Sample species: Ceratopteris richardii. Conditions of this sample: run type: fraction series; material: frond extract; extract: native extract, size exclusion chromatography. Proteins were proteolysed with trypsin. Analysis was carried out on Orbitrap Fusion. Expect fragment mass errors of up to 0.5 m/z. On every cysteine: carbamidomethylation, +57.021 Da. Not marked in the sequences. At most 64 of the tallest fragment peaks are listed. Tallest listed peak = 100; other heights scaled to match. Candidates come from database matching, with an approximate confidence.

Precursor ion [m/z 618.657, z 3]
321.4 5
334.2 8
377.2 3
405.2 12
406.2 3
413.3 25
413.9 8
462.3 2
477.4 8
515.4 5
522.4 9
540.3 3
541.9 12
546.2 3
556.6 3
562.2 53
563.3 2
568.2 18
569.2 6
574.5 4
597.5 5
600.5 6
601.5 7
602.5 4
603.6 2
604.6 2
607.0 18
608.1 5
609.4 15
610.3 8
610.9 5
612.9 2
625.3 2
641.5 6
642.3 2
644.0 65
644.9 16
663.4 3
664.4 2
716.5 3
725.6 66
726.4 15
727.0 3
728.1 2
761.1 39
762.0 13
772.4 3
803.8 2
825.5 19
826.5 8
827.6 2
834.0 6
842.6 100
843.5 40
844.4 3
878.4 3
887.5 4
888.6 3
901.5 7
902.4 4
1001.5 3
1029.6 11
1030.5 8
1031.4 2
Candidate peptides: {"GIYAYGFEKPSPIQQR": 0.99}
Mods: none; Chemical formula: C86H128N22O24; Monoisotopic mass: 1852.9472 Da; Matched intensity: 67%; Bond coverage: 9 of 15; Observed mass: 1852.949 Da
Fragment annotation:
- b3, 334.2
- b4, 405.2
- b4 isotope, 406.2
- y3-H2O or y7++, 413.3
- y8++, 477.4
- b9++, 515.4
- y9++, 541.9
- y14+++, 562.2
- b5, 568.2
- b5 isotope, 569.2
- b6, 625.3
- y5, 641.5
- y5 isotope, 642.3
- y11++, 644.0
- y12++, 725.6
- y13++, 761.1
- b7, 772.4
- y7, 825.5
- y7 isotope, 826.5
- y14++, 842.6
- b8, 901.5
- b8 isotope, 902.4
- b9, 1029.6
- b9 isotope, 1030.5